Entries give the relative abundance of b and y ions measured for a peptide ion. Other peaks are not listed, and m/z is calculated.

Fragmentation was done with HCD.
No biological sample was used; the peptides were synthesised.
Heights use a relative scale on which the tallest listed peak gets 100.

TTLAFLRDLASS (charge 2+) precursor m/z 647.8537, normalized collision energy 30
106.050 = 18 = y1;
193.082 = 77 = y2;
203.103 = 67 = b2;
264.119 = 6 = y3;
316.187 = 28 = b3;
387.224 = 28 = b4;
459.756 = 11 = b8(2+);
490.264 = 2 = y9(2+);
516.298 = 8 = b9(2+);
534.292 = 6 = b5;
546.806 = 2 = y10(2+);
551.816 = 4 = b10(2+);
647.376 = 15 = b6;
648.331 = 41 = y6;
761.415 = 47 = y7;
803.477 = 14 = b7;
908.484 = 96 = y8;
918.504 = 25 = b8;
979.521 = 100 = y9;
1031.588 = 27 = b9;
1092.605 = 64 = y10;
1102.625 = 62 = b10;
1189.658 = 4 = b11;
1193.652 = 3 = y11

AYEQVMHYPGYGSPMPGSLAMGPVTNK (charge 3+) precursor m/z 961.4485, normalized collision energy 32
147.113 = 10 = y1;
235.108 = 19 = b2;
261.156 = 17 = y2;
362.203 = 34 = y3;
364.150 = 7 = b3;
461.272 = 3 = y4;
492.209 = 9 = b4;
558.325 = 27 = y5;
560.250 = 2 = b9(2+);
586.311 = 61 = y12(2+);
591.277 = 16 = b5;
615.346 = 65 = y6;
651.831 = 3 = y13(2+);
670.292 = 5 = b11(2+);
698.803 = 4 = b12(2+);
700.357 = 4 = y14(2+);
722.318 = 9 = b6;
742.319 = 4 = b13(2+);
746.387 = 48 = y7;
790.846 = 4 = b14(2+);
817.424 = 45 = y8;
859.377 = 35 = b7;
930.508 = 14 = y9;
930.953 = 3 = y19(2+);
1012.484 = 2 = y20(2+);
1017.540 = 21 = y10;
1022.440 = 68 = b8;
1074.561 = 20 = y11;
1119.493 = 3 = b9;
1171.614 = 100 = y12;
1176.514 = 15 = b10;
1302.654 = 7 = y13;
1311.595 = 2 = b25(2+);
1339.578 = 9 = b11;
1396.599 = 5 = b12;
1399.707 = 15 = y14;
1483.631 = 16 = b13;
1543.761 = 3 = y16;
1711.724 = 8 = b15;
1860.898 = 2 = y19

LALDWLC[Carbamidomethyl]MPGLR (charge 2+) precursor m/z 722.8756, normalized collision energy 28
175.119 = 6 = y1;
185.128 = 35 = b2;
298.213 = 10 = b3;
345.224 = 3 = y3;
413.239 = 26 = b4;
442.277 = 53 = y4;
516.760 = 11 = y8(2+);
573.318 = 27 = y5;
599.319 = 27 = b5;
630.815 = 17 = y10(2+);
666.334 = 4 = y11(2+);
712.403 = 13 = b6;
733.348 = 100 = y6;
846.432 = 65 = y7;
872.433 = 5 = b7;
1003.474 = 6 = b8;
1032.512 = 36 = y8;
1147.539 = 43 = y9;
1260.623 = 13 = y10;
1331.660 = 3 = y11